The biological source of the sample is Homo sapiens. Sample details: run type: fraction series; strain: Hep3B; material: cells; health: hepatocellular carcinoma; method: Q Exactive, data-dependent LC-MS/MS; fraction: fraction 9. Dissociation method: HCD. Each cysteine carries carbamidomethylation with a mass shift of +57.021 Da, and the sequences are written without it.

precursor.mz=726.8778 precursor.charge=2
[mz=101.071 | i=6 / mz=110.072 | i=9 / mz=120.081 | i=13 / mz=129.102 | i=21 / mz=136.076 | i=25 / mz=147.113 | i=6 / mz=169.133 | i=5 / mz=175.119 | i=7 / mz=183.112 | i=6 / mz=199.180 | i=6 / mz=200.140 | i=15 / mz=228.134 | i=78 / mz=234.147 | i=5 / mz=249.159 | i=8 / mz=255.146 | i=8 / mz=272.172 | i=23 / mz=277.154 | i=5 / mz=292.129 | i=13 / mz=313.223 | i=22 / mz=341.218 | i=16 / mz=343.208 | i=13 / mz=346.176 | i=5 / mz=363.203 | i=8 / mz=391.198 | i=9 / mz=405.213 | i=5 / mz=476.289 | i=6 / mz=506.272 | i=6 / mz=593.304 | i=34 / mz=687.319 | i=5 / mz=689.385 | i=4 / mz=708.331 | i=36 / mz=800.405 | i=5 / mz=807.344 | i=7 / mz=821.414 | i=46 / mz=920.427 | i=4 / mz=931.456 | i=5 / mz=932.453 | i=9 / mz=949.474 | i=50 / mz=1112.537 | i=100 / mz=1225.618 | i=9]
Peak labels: imm(Q) 101.07, imm(Y) 136.08, y(1) 175.12, a(3) 200.14, b(3) 228.13, internal IY-CO 249.16, y(2)-NH3 255.15, y(2) 272.17, internal IY 277.15, internal YQ 292.13, a(4) 313.22, b(4) 341.22, y(3) 343.21, internal IYQ 405.21, y(4) 506.27, y(5) 593.30, y(6) 708.33, y(7) 821.41, y(8)-H2O 931.46, y(8)-NH3 932.45, y(8) 949.47, y(9) 1112.54, y(10) 1225.62
Candidate peptides:
#1 GGLIYQLDSYAPR, almost certain
Share of listed intensity explained: 81% | Protein's organism: Homo sapiens | Measured neutral mass: 1451.741 Da